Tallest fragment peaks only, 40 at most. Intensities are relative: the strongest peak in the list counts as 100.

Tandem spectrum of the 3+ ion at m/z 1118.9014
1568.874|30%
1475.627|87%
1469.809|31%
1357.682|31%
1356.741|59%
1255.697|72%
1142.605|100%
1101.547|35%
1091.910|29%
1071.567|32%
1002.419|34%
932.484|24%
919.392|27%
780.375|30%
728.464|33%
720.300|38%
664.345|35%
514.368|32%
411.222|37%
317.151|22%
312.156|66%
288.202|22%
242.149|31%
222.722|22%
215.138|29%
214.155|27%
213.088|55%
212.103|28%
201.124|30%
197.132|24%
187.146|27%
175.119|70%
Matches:
  ATM[+15.9949]ESHLDTPYNVPDVVITIANNDVDLIIR	90%
Elemental formula: C146H236N38O50S
Theoretical neutral mass: 3353.6813 Da
Matched intensity: 63%
Backbone bonds with an ion: 12 of 29
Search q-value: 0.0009
Protein match: Branched-chain alpha-ketoacid dehydrogenase kinase (BCKDK, O14874)
Fragment assignments: 175.12 = y_1, 213.09 = internal PD, 215.14 = internal IT, 288.20 = y_2, 312.16 = internal VPD, 411.22 = internal VPDV, 514.37 = y_4, 728.46 = y_6, 1002.42 = b_9, 1071.57 = y_9, 1142.61 = y_10, 1255.70 = y_11, 1356.74 = y_12, 1469.81 = y_13, 1475.63 = b_13, 1568.87 = y_14

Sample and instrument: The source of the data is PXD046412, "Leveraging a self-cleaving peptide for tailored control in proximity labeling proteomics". Taxon: Homo sapiens. Sample details: material: cells; extract: streptavidin pull-down of biotinylated proteins. Enzyme: trypsin. Mass spectrometer used: Q Exactive HF. Multiply charged fragments may be listed at their singly charged m/z, since the data were charge-deconvoluted.